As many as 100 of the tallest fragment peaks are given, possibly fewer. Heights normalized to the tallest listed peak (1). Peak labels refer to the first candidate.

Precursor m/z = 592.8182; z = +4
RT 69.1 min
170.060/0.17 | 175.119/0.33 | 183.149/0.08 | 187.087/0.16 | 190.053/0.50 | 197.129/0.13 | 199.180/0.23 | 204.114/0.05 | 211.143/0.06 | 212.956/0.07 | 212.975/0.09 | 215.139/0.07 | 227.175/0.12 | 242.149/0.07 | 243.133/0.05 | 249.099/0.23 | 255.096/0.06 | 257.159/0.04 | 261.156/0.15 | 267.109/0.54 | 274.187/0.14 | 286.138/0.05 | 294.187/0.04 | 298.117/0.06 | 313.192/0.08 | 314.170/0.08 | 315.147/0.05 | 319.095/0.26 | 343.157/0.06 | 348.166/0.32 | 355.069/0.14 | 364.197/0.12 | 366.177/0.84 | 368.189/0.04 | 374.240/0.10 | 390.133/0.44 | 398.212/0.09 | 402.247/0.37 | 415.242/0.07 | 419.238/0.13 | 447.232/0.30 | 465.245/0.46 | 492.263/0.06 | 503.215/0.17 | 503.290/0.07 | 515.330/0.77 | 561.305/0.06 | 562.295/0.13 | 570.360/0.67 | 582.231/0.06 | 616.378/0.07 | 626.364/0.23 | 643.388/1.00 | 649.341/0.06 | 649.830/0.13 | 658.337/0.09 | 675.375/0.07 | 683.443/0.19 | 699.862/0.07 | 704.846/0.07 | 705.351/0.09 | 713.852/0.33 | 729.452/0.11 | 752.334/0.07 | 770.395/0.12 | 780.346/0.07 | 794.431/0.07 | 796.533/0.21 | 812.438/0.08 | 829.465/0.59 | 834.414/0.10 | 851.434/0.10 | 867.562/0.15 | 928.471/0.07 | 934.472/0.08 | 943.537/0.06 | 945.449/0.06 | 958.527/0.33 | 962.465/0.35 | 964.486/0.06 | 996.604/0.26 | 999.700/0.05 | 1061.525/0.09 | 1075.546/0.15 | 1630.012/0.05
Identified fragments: 175.119 = y1; 274.187 = y2; 402.247 = y3; 515.330 = y4; 643.388 = y5; 829.465 = y6; 415.242 = y6^2; 267.109 = b2; 366.177 = b3; 465.245 = b4; 562.295 = b5; 675.375 = b6; 649.830 = b12^2; 713.852 = b13^2; 770.395 = b14^2; 257.159 = y2-NH3; 626.364 = y5-NH3; 812.438 = y6-NH3; 249.099 = b2-H2O; 348.166 = b3-H2O; 447.232 = b4-H2O; 704.846 = b13-H2O^2; 705.351 = b13-NH3^2; 183.149 = int PI-CO; 197.129 = int VP; 211.143 = int PI; 242.149 = int QI; 315.147 = int WQ
Possible identities: {"EHVVPIAVSHNDQIWQIQVR": "99%"}
Calculated mass: 2367.2448 Da
Mass error: -0.5 ppm
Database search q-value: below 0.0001
Stretches of unproven order: E1-H2, A7-D12

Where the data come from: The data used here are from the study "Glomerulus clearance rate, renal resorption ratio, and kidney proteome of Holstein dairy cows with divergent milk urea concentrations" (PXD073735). Derived from Bos taurus. Experimental condition: strain: German Holstein; material: kidney cortex and medulla; medium: total mixed ration, 15% crude protein. The digestion used trypsin. Spectra from Q Exactive HF.